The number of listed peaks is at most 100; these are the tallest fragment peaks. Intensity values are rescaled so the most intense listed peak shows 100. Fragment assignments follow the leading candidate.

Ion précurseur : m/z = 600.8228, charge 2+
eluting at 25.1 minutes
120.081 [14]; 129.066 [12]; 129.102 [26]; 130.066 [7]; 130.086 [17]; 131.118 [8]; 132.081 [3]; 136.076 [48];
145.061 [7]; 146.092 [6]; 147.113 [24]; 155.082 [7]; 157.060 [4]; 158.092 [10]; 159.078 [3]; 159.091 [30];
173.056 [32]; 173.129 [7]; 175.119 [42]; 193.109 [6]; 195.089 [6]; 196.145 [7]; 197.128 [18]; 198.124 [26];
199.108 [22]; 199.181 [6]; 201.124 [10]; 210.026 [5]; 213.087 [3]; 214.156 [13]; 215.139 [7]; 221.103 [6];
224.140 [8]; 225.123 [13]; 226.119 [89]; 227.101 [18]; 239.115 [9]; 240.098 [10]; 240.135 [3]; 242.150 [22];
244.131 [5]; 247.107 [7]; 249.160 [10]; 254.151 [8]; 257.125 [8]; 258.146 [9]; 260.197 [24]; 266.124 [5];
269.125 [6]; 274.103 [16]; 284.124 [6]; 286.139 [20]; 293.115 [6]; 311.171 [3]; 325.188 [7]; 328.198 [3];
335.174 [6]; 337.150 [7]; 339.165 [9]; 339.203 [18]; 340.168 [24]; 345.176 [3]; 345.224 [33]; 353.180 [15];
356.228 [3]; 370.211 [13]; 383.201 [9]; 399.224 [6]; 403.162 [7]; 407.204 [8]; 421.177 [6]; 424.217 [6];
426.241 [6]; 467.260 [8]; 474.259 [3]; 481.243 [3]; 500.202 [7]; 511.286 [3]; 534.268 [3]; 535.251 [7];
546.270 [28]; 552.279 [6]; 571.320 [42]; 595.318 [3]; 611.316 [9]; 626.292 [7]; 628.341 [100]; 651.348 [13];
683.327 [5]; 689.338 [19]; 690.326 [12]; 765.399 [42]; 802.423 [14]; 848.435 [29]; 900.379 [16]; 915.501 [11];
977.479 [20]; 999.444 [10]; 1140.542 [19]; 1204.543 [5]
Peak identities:
147.11,y1+ +K
424.22,y3+ +NY
552.28,y4+ +Q
689.34,y5+ +H
345.18,y5++
802.42,y6+ +I
915.50,y7+ +I
173.06,b1+ +(carb)-E
286.14,b2+ +I
399.22,b3+ +I
325.19,b5++ +IH
129.10,y1-H2O+
130.09,y1-NH3+
534.27,y4-H2O+
535.25,y4-NH3+
145.06,a1+
258.15,a2+
136.08,Imm-Y
ID: (carb)-EIIIHQNYK
ID confidence: fairly high
PTMs: carbamylation on the N-terminus | Formula: C54H85N15O16 | Calculated mass: 1199.6299 Da | Precursor error: +1.0 ppm | Backbone bonds with an ion: 7 of 8 | Neutral mass: 1199.631 Da | Stretches of unproven order: N7-Y8

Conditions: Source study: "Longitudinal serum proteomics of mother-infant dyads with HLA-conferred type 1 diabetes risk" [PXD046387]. The sample under study is from Homo sapiens. The sample: material: serum; clinical group: HLA-conferred type 1 diabetes risk. Protein cleavage by trypsin. The measurements used Q Exactive HF as the mass spectrometer and HCD for fragmentation.